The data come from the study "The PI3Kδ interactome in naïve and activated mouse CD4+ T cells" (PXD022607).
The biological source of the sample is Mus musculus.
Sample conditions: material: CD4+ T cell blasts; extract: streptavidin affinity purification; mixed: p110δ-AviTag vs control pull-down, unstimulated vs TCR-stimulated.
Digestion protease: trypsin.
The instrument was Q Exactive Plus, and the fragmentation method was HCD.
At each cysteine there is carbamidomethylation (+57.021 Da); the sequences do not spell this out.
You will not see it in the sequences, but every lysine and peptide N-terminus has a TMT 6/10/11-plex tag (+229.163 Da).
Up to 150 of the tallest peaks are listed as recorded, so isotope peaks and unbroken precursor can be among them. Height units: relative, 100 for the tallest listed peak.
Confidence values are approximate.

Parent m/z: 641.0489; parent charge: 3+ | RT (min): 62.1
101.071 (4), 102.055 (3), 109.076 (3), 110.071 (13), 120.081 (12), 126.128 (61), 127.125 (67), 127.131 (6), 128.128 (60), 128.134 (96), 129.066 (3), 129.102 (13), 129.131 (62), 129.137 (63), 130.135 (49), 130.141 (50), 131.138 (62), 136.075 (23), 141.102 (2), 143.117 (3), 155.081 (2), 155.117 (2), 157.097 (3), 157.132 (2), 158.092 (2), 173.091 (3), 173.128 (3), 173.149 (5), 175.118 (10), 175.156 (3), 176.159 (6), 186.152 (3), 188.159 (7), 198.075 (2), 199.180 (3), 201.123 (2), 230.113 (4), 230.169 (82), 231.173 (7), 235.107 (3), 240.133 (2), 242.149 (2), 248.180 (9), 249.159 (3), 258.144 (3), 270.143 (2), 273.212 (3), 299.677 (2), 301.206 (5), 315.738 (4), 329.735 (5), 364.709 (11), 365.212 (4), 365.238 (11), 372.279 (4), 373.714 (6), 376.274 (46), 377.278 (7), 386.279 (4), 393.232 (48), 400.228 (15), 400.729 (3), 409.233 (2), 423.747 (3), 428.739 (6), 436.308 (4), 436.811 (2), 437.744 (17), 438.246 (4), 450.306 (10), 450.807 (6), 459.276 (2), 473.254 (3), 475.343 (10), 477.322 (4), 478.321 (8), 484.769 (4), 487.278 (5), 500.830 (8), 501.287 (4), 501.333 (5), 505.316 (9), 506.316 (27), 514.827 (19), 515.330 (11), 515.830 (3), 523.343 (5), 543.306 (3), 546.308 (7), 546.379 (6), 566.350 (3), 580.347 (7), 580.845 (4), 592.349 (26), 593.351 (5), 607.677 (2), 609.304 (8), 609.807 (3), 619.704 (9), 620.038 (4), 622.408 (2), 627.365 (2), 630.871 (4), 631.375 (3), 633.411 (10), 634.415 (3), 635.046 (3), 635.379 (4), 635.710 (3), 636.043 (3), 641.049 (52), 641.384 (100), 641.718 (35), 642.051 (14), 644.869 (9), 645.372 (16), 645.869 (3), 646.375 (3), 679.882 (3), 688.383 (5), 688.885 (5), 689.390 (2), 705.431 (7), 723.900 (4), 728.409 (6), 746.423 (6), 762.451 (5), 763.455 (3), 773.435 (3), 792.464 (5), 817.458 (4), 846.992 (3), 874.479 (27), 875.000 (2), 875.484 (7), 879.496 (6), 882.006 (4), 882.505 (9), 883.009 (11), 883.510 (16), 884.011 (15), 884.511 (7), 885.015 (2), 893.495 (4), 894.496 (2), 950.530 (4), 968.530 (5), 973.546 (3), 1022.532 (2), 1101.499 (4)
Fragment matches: 101.071 imm(Q), 102.055 imm(E), 126.128 reporter ion, 127.125 reporter ion, 127.131 reporter ion, 128.128 reporter ion, 128.134 reporter ion, 129.131 reporter ion, 129.137 reporter ion, 130.135 reporter ion, 130.141 reporter ion, 131.138 reporter ion, 230.169 intact tag, 231.173 intact tag+i, 240.133 internal-SAV-H2O, 258.144 internal-SAV, 273.212 a1, 301.206 b1, 329.735 b2^2, 376.274 y1, 377.278 y1+i, 386.279 b3^2, 450.306 b4^2, 450.807 b4^2+i, 475.343 y2, 506.316 b5-NH3^2, 514.827 b5^2, 515.330 b5^2+i, 515.830 b5^2+2i, 546.379 y3, 580.347 b6^2, 580.845 b6^2+i, 633.411 y4, 634.415 y4+i, 635.046 prec-H2O^3, 635.379 prec-NH3^3, 635.710 prec-NH3^3+i, 636.043 prec-NH3^3+2i, 641.049 prec^3, 641.384 prec^3+i, 641.718 prec^3+2i, 642.051 prec^3+3i, 644.869 b7^2, 688.383 b8^2, 688.885 b8^2+i, 689.390 b8^2+2i, 723.900 b9^2, 762.451 y5, 763.455 y5+i, 773.435 b10^2, 893.495 y6, 894.496 y6+i, 1022.532 y7
Candidate: AKLQEMESAVK
Chance of being right: 99%
PTMs: only the fixed ones
Calculated mass: 1920.1323 Da
Precursor mass error: -3.8 ppm
Explained intensity: 65%
Cleavages seen: 10 of 10
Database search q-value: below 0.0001
Protein's organism: Mus musculus
Observed mass: 1920.125 Da